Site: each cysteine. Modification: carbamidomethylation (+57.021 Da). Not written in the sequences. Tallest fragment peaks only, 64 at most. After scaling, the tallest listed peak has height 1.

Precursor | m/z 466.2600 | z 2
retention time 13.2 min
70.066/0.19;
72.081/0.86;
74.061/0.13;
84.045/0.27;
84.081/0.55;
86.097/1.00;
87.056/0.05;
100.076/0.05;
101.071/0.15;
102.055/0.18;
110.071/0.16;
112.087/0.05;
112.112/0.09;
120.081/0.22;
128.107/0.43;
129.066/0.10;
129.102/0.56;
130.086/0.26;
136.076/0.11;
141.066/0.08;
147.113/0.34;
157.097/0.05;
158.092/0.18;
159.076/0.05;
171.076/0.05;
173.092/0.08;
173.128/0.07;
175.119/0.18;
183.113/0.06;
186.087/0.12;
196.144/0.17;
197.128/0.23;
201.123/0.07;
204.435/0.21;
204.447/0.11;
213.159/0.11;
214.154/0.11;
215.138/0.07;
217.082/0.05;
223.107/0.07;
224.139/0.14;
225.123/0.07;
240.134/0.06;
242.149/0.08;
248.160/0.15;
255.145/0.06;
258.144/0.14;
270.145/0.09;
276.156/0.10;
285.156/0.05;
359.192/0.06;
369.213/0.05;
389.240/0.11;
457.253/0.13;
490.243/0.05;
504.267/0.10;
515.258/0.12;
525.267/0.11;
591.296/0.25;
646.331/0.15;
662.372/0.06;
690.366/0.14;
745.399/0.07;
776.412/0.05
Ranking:
- QIVSN(+0.98)LEK, 50%
- QLVSN(+0.98)LEK, 50%
These differ only by I and L, which have the same mass.
Explained peaks (best match):
72.081: imm. V
84.045: imm. E-H2O
84.081: imm. K-NH3
86.097: imm. L/I
101.071: a1
102.055: imm. E
129.102: y1-H2O
130.086: y1-NH3
147.113: y1
214.154: a2
224.139: b2-H2O
225.123: b2-NH3
242.149: b2
258.144: y2-H2O
276.156: y2
389.240: y3
457.253: prec-H2O(2+)
504.267: y4
525.267: b5-H2O
591.296: y5
690.366: y6

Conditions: Organism(s): Mus musculus. Recorded for this sample: treatment: IgG control pull-down. Digested with trypsin. Spectra were recorded on Q Exactive using HCD fragmentation.